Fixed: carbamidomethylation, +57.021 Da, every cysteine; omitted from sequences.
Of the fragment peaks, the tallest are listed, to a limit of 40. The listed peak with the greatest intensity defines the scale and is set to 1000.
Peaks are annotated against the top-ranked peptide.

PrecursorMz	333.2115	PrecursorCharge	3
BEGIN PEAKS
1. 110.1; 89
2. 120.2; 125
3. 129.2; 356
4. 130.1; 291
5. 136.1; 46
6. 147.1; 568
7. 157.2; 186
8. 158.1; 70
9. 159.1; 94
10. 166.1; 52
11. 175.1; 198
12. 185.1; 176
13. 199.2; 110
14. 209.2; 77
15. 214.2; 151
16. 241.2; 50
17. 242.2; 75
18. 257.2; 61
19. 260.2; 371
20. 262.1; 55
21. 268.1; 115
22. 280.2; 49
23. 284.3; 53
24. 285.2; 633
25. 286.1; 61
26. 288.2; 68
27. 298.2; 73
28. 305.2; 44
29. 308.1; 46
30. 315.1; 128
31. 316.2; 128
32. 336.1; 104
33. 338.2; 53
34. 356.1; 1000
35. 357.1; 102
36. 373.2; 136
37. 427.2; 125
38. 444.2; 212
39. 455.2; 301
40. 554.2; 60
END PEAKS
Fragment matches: y1 +K 147.1 | y2 +L 260.2 | y3 +L 373.2 | y4 +A 444.2 | b2 +FH 285.2 | b3 +A 356.1 | b4 +V 455.2 | b5 +V 554.2 | y2-H2O 242.2 | b3-H2O 338.2 | a2 257.2 | H immonium 110.1
Candidate sequences:
1. FHAVVALLK	0.99
PTMs: none; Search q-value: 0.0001; From protein: Uncharacterized protein (SPN3US_0070, G5DEG3); Neutral mass: 996.613 Da; Residues the ladder does not order: F1-H2

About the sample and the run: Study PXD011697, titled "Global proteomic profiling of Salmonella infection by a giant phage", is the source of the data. The biological material was derived from Salmonella phage SPN3US. Experimental condition: material: cells; medium: M9CA medium with glucose. Protein digestion was performed with trypsin. The instrument in this experiment was Orbitrap Fusion Lumos. MS2 resolution: low (0.5 m/z tolerance).